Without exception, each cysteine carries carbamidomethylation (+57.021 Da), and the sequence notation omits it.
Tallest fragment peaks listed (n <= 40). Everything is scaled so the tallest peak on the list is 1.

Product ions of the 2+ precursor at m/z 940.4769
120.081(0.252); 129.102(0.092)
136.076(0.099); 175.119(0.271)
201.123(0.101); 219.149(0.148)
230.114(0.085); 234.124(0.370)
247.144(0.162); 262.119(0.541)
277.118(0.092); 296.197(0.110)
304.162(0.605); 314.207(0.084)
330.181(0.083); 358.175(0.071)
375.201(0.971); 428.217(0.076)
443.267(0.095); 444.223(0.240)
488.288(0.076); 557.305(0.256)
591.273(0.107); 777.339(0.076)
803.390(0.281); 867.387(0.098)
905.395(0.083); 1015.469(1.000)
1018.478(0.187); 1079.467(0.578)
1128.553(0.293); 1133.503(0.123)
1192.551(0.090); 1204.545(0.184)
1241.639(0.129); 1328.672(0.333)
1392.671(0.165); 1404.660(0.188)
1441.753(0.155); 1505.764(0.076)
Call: NFLLSLLPDM(+15.99)TSLDER [0.99]
Chemical formula: C82H134N20O28S; Calculated monoisotopic mass: 1878.9397 Da; Error: -0.2 ppm; Backbone bonds with an ion: 8 of 15; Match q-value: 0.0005; Protein match: Uncharacterized protein LOC118272092 (LOC118272092, A0A9R0EMP6); Order not shown by the fragments: N1-F2, S5-L6, P8-D9, M10-D14
Labelled peaks:
- 1015.469: y9-CH4SO
- 375.201: b3
- 304.162: y2
- 1079.467: y9
- 262.119: b2
- 234.124: a2
- 1328.672: y12-CH4SO
- 1128.553: y10-CH4SO
- 803.390: y7-CH4SO
- 175.119: y1
- 557.305: b5-H2O
- 120.081: imm. F
- 1392.671: y12
- 1441.753: y13-CH4SO
- 1241.639: y11-CH4SO
- 296.197: internal-LLS-H2O
- 201.123: internal-LS
- 867.387: y7
- 1192.551: y10
- 314.207: internal-LLS
- 488.288: b4
- 1505.764: y13
- 358.175: b3-NH3

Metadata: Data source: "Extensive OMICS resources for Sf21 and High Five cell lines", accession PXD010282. Species in the dataset: Spodoptera frugiperda and Trichoplusia ni. The proteins underwent trypsin digestion. These are deconvoluted peaks, so an ion of higher charge, the precursor included, can appear at its 1+ m/z.